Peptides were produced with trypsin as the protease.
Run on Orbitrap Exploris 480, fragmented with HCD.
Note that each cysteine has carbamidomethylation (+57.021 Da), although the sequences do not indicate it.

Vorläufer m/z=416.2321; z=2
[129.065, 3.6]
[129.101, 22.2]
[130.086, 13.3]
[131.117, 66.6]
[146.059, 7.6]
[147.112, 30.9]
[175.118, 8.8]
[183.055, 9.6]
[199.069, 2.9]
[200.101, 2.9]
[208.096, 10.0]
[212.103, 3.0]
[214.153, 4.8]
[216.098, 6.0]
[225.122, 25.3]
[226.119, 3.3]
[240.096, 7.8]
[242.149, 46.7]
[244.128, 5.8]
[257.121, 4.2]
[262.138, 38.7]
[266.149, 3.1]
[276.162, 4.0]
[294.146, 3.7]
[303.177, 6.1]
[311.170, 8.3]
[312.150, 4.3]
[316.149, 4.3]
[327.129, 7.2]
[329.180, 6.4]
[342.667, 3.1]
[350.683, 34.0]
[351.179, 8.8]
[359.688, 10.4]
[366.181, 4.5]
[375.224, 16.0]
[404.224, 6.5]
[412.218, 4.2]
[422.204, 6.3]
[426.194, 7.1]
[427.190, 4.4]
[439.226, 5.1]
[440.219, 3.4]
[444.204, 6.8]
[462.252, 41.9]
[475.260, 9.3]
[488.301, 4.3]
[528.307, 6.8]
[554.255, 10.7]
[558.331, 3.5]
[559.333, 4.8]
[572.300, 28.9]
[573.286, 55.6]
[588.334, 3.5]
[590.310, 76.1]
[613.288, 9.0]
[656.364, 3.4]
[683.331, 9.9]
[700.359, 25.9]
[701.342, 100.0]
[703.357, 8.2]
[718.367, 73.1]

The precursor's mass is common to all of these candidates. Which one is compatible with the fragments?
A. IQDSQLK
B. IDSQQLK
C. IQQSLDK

C
b and y ions matched in the spectrum: 6 for A, 5 for B and 8 for C.

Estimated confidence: secure
Identified fragments: [(129.101, "y1-H2O"), (130.086, "y1-NH3"), (147.112, "y1"), (214.153, "a2"), (216.098, "int(QS)"), (225.122, "b2-NH3"), (242.149, "b2"), (244.128, "y2-H2O"), (257.121, "int(QQ)"), (262.138, "y2"), (311.170, "int(QSL-H2O)"), (316.149, "int(SLD)"), (329.180, "int(QSL)"), (350.683, "y6-H2O²⁺"), (351.179, "y6-NH3²⁺"), (359.688, "y6²⁺"), (375.224, "y3"), (439.226, "b4-H2O"), (444.204, "int(QSLD)"), (462.252, "y4"), (572.300, "y5-H2O"), (573.286, "y5-NH3"), (590.310, "y5"), (700.359, "y6-H2O"), (701.342, "y6-NH3"), (718.367, "y6")]